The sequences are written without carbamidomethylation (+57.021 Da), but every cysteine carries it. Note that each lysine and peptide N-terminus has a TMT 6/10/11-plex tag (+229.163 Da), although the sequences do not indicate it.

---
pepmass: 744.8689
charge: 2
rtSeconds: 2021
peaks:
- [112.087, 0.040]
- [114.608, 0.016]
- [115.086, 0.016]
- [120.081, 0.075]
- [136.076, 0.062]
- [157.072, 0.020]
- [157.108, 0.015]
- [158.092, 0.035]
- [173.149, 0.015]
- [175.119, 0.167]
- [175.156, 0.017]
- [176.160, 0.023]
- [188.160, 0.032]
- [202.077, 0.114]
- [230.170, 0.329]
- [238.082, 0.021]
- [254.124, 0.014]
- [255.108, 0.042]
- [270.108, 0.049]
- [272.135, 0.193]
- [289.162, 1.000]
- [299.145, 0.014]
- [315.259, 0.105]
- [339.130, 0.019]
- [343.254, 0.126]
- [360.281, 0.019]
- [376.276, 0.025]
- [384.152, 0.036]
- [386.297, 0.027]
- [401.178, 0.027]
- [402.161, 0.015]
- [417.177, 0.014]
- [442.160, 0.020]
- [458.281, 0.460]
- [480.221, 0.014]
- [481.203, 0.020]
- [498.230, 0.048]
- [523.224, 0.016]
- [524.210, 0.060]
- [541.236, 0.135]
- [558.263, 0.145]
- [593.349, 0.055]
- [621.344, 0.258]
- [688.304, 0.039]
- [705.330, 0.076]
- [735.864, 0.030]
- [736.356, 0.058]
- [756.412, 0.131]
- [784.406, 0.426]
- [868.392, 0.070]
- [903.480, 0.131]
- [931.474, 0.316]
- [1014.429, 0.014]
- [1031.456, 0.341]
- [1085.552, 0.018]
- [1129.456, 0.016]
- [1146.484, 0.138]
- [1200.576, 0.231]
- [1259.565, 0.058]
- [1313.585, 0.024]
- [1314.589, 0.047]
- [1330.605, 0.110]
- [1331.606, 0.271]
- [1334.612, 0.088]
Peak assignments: 175.119 is y1 +R; 289.162 is y2 +N; 558.263 is y5 +PGD; 705.330 is y6 +F; 868.392 is y7 +Y; 1031.456 is y8 +Y; 1146.484 is y9 +D; 343.254 is b1 +L; 458.281 is b2 +D; 621.344 is b3 +Y; 784.406 is b4 +Y; 931.474 is b5 +F; 1085.552 is b7 +PG; 1200.576 is b8 +D; 157.108 is y1-H2O; 158.092 is y1-NH3; 272.135 is y2-NH3; 541.236 is y5-NH3; 688.304 is y6-NH3; 1014.429 is y8-NH3; 1129.456 is y9-NH3; 315.259 is a1; 593.349 is a3; 756.412 is a4; 903.480 is a5; 735.864 is p-H2O++; 736.356 is p-NH3++; 270.108 is internal-PGD; 384.152 is internal-PGDN; 417.177 is internal-FPGD; 442.160 is internal-DYY; 112.087 is imm R-NH3; 120.081 is imm F; 136.076 is imm Y; 230.170 is whole tag
Shortlist: {"LDYYFPGDNR": "99%"}
PTMs: only the fixed ones | Elemental formula: C66[13C]4H98N15[15N]O20 | Bonds covered: 8 of 9 | Source protein: Glycoside hydrolase family 97 protein (EU348_09380, A0A411DLZ4) | Residues whose order the peaks leave open: P6-G7

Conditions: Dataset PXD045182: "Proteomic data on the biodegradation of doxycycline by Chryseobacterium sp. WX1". The sample analysed here came from Chryseobacterium sp. P567. Experimental condition: strain: WX1; material: cells; time: 24 h; medium: doxycycline degradation medium. Digestion enzyme: trypsin. The mass spectrometer used was Orbitrap Exploris 480, with HCD as the fragmentation method.